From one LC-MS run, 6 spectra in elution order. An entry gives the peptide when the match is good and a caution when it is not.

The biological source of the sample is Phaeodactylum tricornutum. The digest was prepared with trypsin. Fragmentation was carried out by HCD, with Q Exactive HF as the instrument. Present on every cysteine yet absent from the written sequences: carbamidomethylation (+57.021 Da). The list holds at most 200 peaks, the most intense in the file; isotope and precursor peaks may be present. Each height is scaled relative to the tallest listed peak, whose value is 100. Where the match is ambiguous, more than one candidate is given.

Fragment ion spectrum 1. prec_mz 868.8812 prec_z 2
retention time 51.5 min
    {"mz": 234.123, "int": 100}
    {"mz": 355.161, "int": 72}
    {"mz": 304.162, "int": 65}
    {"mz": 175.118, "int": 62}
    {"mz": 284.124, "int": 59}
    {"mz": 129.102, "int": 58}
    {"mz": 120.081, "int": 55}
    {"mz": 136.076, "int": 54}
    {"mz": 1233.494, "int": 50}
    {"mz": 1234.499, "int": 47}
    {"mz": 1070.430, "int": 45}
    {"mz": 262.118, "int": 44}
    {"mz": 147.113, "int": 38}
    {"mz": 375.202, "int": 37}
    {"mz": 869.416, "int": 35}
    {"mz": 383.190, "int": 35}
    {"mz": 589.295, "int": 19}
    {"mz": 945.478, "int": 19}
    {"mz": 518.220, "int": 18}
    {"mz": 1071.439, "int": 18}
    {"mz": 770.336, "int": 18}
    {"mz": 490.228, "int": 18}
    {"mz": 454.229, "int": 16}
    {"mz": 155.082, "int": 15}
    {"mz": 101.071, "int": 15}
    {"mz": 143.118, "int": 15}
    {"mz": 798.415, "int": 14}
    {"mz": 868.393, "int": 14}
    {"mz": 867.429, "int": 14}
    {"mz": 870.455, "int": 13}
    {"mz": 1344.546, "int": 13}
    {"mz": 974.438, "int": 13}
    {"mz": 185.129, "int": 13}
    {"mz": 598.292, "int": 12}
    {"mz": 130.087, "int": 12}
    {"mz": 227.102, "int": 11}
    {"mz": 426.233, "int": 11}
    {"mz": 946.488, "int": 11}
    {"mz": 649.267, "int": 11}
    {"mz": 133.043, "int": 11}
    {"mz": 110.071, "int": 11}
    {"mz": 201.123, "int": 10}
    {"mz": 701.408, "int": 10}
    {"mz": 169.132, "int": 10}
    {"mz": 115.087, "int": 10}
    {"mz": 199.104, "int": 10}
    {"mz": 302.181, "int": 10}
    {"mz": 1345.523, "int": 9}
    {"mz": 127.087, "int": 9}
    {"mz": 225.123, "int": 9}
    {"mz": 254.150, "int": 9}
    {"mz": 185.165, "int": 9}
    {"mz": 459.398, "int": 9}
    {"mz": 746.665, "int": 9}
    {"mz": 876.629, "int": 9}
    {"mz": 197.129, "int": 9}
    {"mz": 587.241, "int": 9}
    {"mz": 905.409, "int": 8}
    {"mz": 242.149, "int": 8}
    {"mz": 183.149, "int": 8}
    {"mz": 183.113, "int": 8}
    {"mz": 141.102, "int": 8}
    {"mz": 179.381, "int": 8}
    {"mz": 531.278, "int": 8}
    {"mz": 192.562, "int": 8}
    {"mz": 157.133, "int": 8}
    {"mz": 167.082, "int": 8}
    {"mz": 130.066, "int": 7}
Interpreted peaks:
* 175.118 = y1 +R
* 304.162 = y2 +E
* 649.267 = y5 +ETD
* 1070.430 = y9
* 1233.494 = y10 +Y
* 262.118 = b2 +NF
* 375.202 = b3 +L
* 1344.546 = y11-NH3
* 234.123 = a2
* 242.149 = int(LQ)
* 101.071 = Imm-Q
* 120.081 = Imm-F
* 136.076 = Imm-Y
* 1071.439 = y9+i
* 1234.499 = y10+i
Likeliest peptide: NFLQYGSNYETDER as its M+1 isotope, 99%
Formula: C75H106N20O28
Protein match: BZIP domain-containing protein (PTTT1_LOCUS55123, A0A8J9TG56)

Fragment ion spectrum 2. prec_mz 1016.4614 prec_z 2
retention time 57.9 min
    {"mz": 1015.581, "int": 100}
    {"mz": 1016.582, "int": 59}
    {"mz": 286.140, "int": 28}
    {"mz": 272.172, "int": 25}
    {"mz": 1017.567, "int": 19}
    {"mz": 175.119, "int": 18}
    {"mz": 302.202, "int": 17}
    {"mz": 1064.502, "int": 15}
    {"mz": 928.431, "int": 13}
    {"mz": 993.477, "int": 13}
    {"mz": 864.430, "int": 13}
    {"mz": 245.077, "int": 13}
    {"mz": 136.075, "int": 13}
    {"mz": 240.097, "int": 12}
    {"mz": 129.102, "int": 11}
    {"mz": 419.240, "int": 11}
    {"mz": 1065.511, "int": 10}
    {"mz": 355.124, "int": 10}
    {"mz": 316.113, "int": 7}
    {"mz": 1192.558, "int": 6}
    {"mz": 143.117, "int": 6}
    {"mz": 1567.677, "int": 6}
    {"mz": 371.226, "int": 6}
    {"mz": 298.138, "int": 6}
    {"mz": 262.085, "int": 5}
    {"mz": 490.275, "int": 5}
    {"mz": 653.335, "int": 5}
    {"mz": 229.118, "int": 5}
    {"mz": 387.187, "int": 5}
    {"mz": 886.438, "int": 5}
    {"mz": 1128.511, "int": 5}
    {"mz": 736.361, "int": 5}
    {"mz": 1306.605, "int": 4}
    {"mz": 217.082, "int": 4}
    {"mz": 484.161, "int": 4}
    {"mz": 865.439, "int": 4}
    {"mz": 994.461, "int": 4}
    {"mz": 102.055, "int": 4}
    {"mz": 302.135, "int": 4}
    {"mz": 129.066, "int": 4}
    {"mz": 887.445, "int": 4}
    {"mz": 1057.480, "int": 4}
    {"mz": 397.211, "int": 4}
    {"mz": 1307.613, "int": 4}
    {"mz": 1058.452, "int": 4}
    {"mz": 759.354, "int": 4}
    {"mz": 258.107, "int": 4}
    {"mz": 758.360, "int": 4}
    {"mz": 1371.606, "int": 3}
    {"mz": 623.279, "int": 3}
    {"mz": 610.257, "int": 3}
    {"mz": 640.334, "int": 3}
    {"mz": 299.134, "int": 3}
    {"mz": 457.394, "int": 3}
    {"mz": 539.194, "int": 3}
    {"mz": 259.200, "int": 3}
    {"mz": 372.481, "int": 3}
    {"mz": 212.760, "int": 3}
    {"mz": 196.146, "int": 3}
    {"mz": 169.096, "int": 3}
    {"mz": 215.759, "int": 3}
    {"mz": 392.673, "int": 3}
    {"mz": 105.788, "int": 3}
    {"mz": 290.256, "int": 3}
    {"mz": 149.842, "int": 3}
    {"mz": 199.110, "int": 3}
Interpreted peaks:
* 175.119 = y1 +R
* 272.172 = y2 +P
* 419.240 = y3 +F
* 490.275 = y4 +A
* 653.335 = y5 +Y
* 928.431 = y8 +GAM(+15.99)
* 1057.480 = y9 +E
* 1128.511 = y10 +A
* 229.118 = b2 +ID
* 286.140 = b3 +G
* 864.430 = y8-CH4SO
* 993.477 = y9-CH4SO
* 240.097 = int(AEG-H2O)
* 258.107 = int(AEG)
* 387.187 = int(DGIT)
* 102.055 = Imm-E
* 136.075 = Imm-Y
* 865.439 = y8-CH4SO+i
Likeliest peptide: IDGITCNQAEGAM(+15.99)YAFPR as its M+2 isotope, 85%; else IDGITCN(+0.98)QAEGAM(+15.99)YAFPR as its M+1 isotope, 10%
Formula: C86H132N24O29S2
Protein match: Aminotransferase class I/classII large domain-containing protein (PTTT1_LOCUS6045, A0A8J9SWB5)

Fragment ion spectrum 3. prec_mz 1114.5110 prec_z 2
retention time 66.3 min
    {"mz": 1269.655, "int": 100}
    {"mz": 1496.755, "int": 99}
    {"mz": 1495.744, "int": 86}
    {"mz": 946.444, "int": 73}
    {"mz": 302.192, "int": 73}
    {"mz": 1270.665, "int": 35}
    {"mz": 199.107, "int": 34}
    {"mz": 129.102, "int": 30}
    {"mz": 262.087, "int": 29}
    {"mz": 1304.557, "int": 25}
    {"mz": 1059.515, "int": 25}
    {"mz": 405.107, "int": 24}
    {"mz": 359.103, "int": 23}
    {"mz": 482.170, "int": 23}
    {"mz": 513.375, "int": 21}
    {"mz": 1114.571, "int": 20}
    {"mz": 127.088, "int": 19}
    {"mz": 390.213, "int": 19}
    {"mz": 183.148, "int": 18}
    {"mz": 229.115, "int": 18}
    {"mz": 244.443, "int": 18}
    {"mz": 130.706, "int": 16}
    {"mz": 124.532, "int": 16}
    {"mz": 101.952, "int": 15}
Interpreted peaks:
* 946.444 = y7
* 1059.515 = y8 +L
* 1269.655 = y10 +PL
* 1495.744 = y12 +PE
* 199.107 = a2
* 405.107 = int(CED)
* 1270.665 = y10+i
* 1496.755 = y12+i
Likeliest peptide: EPTCEDPEPLLWQQEEAR as its M+1 isotope, 60%

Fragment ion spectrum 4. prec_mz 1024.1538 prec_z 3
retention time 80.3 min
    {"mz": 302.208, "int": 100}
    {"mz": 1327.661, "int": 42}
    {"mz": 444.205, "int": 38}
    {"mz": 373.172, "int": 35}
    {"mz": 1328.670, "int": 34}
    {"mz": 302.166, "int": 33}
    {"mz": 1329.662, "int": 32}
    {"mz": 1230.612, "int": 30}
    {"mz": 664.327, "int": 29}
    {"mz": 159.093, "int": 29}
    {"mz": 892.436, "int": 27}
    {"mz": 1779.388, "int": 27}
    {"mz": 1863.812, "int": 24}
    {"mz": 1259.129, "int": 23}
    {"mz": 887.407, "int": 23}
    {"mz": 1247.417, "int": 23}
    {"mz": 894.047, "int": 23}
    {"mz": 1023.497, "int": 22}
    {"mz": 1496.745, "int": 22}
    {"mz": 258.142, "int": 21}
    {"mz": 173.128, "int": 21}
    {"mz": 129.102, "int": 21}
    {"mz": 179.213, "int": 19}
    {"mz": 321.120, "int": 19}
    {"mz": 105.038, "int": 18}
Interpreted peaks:
* 1230.612 = y11
* 1327.661 = y12 +P
* 664.327 = y12(2+)
* 258.142 = b3 +SGL
* 373.172 = b4 +D
* 444.205 = b5 +A
* 129.102 = y1-H2O
* 159.093 = Imm-W
* 1328.670 = y12+i
Likeliest peptide: SGLDAIVCASGGWQGDPAPPLEGSKDDIEK as its M+1 isotope, 60%

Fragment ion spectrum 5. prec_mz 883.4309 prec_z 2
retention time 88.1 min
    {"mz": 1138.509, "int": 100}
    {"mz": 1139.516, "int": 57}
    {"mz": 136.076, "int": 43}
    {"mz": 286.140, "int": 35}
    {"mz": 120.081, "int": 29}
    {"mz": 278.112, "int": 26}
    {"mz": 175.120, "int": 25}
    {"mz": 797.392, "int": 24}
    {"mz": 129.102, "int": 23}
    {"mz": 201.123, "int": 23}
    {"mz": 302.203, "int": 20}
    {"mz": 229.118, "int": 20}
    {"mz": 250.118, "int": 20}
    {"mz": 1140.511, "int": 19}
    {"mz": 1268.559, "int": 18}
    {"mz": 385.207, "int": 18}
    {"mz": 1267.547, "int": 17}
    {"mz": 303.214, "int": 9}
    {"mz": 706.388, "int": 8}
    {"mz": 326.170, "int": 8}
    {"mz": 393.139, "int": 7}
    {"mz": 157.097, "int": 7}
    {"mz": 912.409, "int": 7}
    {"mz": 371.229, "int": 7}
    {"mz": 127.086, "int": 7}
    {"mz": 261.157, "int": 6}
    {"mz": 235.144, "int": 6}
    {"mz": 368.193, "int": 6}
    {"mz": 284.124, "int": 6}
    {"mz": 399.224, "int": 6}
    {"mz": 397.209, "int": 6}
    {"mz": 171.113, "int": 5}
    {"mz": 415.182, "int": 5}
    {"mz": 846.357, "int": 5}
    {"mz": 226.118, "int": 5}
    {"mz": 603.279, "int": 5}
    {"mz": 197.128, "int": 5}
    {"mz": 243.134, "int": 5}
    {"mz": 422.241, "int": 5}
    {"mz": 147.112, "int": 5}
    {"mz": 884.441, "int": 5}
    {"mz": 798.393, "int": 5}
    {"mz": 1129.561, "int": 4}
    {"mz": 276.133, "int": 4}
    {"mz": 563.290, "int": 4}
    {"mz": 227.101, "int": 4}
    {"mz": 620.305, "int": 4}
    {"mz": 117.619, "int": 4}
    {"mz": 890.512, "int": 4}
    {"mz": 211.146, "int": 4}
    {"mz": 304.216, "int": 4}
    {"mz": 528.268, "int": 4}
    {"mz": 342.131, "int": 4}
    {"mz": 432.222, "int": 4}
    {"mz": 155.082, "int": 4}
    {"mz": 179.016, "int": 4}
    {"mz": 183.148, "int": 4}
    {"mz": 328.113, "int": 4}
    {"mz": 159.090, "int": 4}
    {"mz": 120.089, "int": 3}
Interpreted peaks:
* 175.120 = y1 +R
* 563.290 = y4 +WTT
* 797.392 = y6 +YA
* 912.409 = y7 +D
* 1138.509 = y9 +PE
* 1267.547 = y10 +E
* 157.097 = b2 +VG
* 385.207 = b4 +LD
* 706.388 = b7-H2O
* 129.102 = a2
* 171.113 = int(GL)
* 201.123 = int(LD-CO)
* 227.101 = int(EP)
* 229.118 = int(LD)
* 243.134 = int(LE)
* 286.140 = int(GLD)
* 399.224 = int(GLDL)
* 136.076 = Imm-Y
* 159.090 = Imm-W
* 798.393 = y6+i
* 1139.516 = y9+i
* 1140.511 = y9+2i
* 1268.559 = y10+i
Likeliest peptide: VGLDLEPEDYAWTTR as its M+1 isotope, 99%
Formula: C79H117N19O27
Protein match: histone deacetylase (PHATRDRAFT_45431, B7FXN5)

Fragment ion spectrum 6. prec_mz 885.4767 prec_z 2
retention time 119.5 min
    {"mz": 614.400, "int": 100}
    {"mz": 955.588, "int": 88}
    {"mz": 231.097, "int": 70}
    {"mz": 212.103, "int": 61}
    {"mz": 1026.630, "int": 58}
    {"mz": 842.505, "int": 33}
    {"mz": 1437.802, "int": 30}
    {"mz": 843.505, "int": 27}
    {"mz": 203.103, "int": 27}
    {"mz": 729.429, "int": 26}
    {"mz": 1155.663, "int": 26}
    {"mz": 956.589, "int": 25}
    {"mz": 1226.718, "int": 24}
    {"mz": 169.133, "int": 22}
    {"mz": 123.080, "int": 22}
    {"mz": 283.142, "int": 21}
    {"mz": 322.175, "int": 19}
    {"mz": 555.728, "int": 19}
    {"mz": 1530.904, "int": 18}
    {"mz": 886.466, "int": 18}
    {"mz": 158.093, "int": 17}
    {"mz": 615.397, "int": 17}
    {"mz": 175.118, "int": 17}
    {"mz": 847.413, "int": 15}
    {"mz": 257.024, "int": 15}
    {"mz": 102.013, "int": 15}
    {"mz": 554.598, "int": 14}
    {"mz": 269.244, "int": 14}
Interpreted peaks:
* 175.118 = y1 +R
* 614.400 = y5
* 729.429 = y6 +D
* 842.505 = y7 +L
* 955.588 = y8 +L
* 1026.630 = y9 +A
* 1155.663 = y10 +E
* 1226.718 = y11 +A
* 1437.802 = y13 +PN
* 231.097 = b2 +TE
* 158.093 = y1-NH3
* 203.103 = a2
* 212.103 = int(PN)
* 283.142 = int(PNA)
* 843.505 = y7+i
* 956.589 = y8+i
Likeliest peptide: TETPNAEALLDLLVNR as its M+1 isotope, 99%
Formula: C76H129N21O27
Protein match: Aconitate hydratase B (PHATRDRAFT_26290, B7FUR4)